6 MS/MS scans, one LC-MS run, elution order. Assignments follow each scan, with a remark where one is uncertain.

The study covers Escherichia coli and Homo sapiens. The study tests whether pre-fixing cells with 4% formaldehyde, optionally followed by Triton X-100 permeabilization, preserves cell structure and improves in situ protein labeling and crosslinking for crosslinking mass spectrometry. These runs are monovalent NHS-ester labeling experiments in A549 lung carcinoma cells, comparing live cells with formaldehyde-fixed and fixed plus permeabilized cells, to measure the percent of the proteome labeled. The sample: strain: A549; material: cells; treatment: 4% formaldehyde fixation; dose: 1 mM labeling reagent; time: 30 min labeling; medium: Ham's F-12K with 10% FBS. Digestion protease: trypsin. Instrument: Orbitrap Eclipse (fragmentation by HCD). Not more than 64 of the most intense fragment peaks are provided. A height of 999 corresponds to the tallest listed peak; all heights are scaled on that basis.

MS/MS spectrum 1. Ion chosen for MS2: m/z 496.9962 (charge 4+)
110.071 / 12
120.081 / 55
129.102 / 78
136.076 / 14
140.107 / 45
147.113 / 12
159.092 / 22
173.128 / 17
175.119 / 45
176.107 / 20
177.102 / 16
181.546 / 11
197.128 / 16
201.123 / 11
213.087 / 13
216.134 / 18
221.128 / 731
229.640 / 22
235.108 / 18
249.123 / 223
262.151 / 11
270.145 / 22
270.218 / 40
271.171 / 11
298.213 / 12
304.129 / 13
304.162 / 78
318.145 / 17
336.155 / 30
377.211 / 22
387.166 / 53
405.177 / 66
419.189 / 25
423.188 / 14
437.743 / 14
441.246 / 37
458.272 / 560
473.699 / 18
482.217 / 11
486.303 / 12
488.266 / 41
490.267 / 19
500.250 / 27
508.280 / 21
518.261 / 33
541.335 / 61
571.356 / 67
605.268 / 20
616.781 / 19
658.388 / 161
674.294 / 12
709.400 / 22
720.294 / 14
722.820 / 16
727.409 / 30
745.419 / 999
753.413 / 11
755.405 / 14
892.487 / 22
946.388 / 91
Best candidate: K[Propionyl]IKDPDASKPEDWDER
Assignment confidence: doubtful
Not ruled out: KIK[Propionyl]DPDASKPEDWDER [doubtful]
Assigned peaks (best match):
m/z 159.09: imm(W)
m/z 175.12: y1
m/z 270.22: a2
m/z 271.17: b4^2+
m/z 298.21: b2
m/z 304.16: y2
m/z 377.21: b6^2+
m/z 419.19: y3
m/z 473.70: y7^2+
m/z 482.22: y12^3+
m/z 541.34: b4
m/z 605.27: y4
m/z 616.78: y10^2+
m/z 674.29: y11^2+
m/z 720.29: y5
m/z 722.82: y12^2+
m/z 753.41: b6
m/z 946.39: y7

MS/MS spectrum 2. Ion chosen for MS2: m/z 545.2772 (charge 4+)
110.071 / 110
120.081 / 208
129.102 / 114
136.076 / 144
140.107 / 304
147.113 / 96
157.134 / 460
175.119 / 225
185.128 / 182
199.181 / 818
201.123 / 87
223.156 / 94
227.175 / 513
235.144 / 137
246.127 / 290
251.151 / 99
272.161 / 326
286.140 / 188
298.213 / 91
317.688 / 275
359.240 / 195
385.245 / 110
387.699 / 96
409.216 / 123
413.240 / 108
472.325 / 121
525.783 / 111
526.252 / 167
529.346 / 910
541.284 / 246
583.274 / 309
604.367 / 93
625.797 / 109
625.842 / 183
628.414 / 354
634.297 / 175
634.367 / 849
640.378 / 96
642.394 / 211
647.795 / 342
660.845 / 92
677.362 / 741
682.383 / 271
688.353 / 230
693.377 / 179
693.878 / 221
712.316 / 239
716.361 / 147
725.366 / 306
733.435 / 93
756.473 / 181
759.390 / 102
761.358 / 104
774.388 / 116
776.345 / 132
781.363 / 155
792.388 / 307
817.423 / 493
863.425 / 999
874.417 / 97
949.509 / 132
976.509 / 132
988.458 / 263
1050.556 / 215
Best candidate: ASLSK[Propionyl]LGDVYVNDAFGTAHR as its M+1 isotope
Assignment confidence: tentative
Assigned peaks:
m/z 110.07: imm(H)
m/z 120.08: imm(F)
m/z 136.08: imm(Y)
m/z 175.12: y1
m/z 272.16: b3
m/z 541.28: y5
m/z 625.80: y11^2+
m/z 688.35: y6
m/z 759.39: y7
m/z 761.36: y14^2+
m/z 874.42: y8
m/z 988.46: y9

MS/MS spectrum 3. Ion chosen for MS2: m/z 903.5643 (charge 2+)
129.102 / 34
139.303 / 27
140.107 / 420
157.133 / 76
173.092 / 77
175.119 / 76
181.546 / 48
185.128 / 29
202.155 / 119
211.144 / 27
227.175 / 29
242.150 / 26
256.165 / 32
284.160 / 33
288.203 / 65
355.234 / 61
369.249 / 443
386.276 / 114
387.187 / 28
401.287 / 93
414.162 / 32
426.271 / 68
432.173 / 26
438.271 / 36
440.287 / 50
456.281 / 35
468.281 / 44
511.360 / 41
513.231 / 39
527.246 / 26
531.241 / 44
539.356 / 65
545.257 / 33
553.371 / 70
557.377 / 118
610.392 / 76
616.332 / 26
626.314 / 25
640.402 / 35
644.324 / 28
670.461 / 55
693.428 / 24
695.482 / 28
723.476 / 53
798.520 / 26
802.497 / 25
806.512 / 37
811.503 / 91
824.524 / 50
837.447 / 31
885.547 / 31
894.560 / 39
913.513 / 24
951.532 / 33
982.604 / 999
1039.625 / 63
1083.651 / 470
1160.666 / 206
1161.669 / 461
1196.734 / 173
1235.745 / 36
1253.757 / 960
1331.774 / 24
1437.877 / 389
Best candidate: LAK[Propionyl]K[Propionyl]GLTPSQIGVILR
Assignment confidence: fairly confident
Calculated mass: 1805.1139 Da
Order not fixed by the main ion series: L1-A2, G12-V13
Assigned peaks:
m/z 157.13: a2
m/z 175.12: y1
m/z 185.13: b2
m/z 227.18: IL internal
m/z 242.15: K[Propionyl]G internal
m/z 256.17: AK[Propionyl] internal
m/z 288.20: y2
m/z 355.23: K[Propionyl]GL internal
m/z 369.25: b3
m/z 401.29: y3
m/z 426.27: K[Propionyl]K[Propionyl]G internal
m/z 440.29: AK[Propionyl]K[Propionyl] internal
m/z 456.28: K[Propionyl]GLT internal
m/z 539.36: K[Propionyl]K[Propionyl]GL internal
m/z 553.37: b4
m/z 557.38: y5
m/z 610.39: b5
m/z 670.46: y6
m/z 695.48: a6
m/z 723.48: b6
m/z 798.52: y7
m/z 802.50: y14-H2O^2+
m/z 806.51: b7-H2O
m/z 811.50: y14^2+
m/z 824.52: b7
m/z 885.55: y8
m/z 894.56: prec-H2O^2+
m/z 982.60: y9
m/z 1083.65: y10
m/z 1196.73: y11
m/z 1235.75: y12-H2O
m/z 1253.76: y12
m/z 1437.88: y13

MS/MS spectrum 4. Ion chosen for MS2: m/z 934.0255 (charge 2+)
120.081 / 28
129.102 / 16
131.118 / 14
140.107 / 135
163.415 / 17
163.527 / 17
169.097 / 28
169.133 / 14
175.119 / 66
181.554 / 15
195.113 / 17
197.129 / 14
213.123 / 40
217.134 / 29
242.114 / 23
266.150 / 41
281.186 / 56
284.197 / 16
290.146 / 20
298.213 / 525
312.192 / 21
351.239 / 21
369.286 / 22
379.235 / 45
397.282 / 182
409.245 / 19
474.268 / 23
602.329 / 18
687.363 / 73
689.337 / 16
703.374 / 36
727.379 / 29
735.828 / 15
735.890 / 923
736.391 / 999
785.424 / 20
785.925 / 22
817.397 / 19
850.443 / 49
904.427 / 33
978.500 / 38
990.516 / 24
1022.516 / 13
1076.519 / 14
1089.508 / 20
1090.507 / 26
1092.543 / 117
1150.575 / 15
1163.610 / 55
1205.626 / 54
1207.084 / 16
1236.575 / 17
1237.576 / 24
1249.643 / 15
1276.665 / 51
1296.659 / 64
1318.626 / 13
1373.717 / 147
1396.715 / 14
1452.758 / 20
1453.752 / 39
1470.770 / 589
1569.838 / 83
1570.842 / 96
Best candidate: LK[Propionyl]VPPAINQFTQALDR
Assignment confidence: fairly confident
Calculated mass: 1866.0363 Da
Order not fixed by the main ion series: L1-K2, A13-L14
Assigned peaks:
m/z 120.08: imm(F)
m/z 169.10: PA internal
m/z 169.13: VP-CO internal
m/z 175.12: y1
m/z 195.11: PP internal
m/z 197.13: VP internal
m/z 266.15: PPA internal
m/z 281.19: b2-NH3
m/z 284.20: K[Propionyl]V internal
m/z 290.15: y2
m/z 298.21: b2
m/z 369.29: a3
m/z 379.24: PPAI internal
m/z 397.28: b3
m/z 474.27: y4
m/z 602.33: y5
m/z 687.36: y12^2+
m/z 703.37: y6
m/z 727.38: y13-NH3^2+
m/z 735.89: y13^2+
m/z 736.39: y13^2+ M+1
m/z 785.42: y14^2+
m/z 785.93: y14^2+ M+1
m/z 850.44: y7
m/z 978.50: y8
m/z 1092.54: y9
m/z 1205.63: y10
m/z 1276.67: y11
m/z 1373.72: y12
m/z 1452.76: y13-H2O
m/z 1453.75: y13-NH3
m/z 1470.77: y13
m/z 1569.84: y14
m/z 1570.84: y14 M+1

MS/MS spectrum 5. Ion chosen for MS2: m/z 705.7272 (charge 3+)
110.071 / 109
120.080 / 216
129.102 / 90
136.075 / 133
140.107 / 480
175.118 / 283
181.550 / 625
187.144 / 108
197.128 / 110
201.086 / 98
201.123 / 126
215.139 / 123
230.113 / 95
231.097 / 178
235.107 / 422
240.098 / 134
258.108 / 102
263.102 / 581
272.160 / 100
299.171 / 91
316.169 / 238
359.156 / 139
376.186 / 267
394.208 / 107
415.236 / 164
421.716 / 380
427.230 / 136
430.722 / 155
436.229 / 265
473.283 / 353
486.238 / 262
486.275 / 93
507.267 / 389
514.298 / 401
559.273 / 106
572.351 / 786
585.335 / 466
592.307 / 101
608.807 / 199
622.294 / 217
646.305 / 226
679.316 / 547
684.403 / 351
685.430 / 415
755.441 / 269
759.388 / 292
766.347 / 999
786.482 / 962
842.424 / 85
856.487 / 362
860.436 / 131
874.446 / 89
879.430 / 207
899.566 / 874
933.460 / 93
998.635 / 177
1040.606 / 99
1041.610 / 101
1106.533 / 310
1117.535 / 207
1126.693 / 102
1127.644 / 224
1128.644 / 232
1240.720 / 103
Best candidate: MK[Propionyl]VAC[Carbamidomethyl]ITEQVLTLVNK[Propionyl]R
Assignment confidence: leaning
Assigned peaks:
m/z 175.12: y1
m/z 316.17: b2
m/z 359.16: TEQ internal
m/z 415.24: b3
m/z 421.72: b7-H2O^2+
m/z 430.72: b7^2+
m/z 473.28: y3
m/z 486.24: b8-H2O^2+
m/z 486.28: b4
m/z 559.27: b9^2+
m/z 572.35: y4
m/z 608.81: b10^2+
m/z 646.31: b5
m/z 685.43: y5
m/z 759.39: b6
m/z 786.48: y6
m/z 842.42: b7-H2O
m/z 860.44: b7
m/z 899.57: y7
m/z 998.64: y8
m/z 1117.54: b9
m/z 1126.69: y9

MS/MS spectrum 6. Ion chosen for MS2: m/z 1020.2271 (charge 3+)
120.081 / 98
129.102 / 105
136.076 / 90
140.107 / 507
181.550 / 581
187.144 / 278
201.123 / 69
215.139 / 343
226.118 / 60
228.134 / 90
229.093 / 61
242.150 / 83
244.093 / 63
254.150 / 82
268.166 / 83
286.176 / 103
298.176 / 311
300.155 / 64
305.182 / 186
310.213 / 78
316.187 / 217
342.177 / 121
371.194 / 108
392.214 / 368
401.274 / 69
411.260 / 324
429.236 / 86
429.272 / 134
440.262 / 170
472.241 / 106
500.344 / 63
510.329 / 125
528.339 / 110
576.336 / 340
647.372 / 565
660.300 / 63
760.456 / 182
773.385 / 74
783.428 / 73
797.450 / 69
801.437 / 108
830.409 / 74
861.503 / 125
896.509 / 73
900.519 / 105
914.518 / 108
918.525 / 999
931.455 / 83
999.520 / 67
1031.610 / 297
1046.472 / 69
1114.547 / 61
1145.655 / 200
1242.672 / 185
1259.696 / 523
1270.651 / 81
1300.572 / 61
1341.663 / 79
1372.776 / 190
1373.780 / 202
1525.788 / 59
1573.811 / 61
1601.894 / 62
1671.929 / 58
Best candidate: TLTIVDTGIGMTK[Propionyl]ADLINNLGTIAK[Propionyl]SGTK
Assignment confidence: tentative
Not ruled out: TLTLVDTGIGMTK[Propionyl]ADLINNLGTIAK[Propionyl]SGTK [tentative]
Assigned peaks (best match):
m/z 129.10: y1-H2O
m/z 187.14: a2
m/z 215.14: b2
m/z 228.13: IN internal
m/z 229.09: NN internal
m/z 268.17: TK[Propionyl]-H2O internal
m/z 286.18: TK[Propionyl] internal
m/z 298.18: b3-H2O
m/z 300.16: ADL internal
m/z 305.18: y3
m/z 316.19: b3
m/z 342.18: INN internal
m/z 371.19: K[Propionyl]AD internal
m/z 392.21: y4
m/z 401.27: a4
m/z 411.26: b4-H2O
m/z 429.24: TIVD internal
m/z 429.27: b4
m/z 472.24: TK[Propionyl]AD internal
m/z 500.34: a5
m/z 510.33: b5-H2O
m/z 528.34: b5
m/z 576.34: y5
m/z 647.37: y6
m/z 760.46: y7
m/z 783.43: b8-H2O
m/z 801.44: b8
m/z 861.50: y8
m/z 896.51: b9-H2O
m/z 900.52: y9-H2O
m/z 914.52: b9
m/z 918.53: y9
m/z 1031.61: y10
m/z 1145.66: y11
m/z 1242.67: y12-NH3
m/z 1259.70: y12
m/z 1372.78: y13
m/z 1373.78: y13 M+1
m/z 1573.81: b15
m/z 1671.93: y16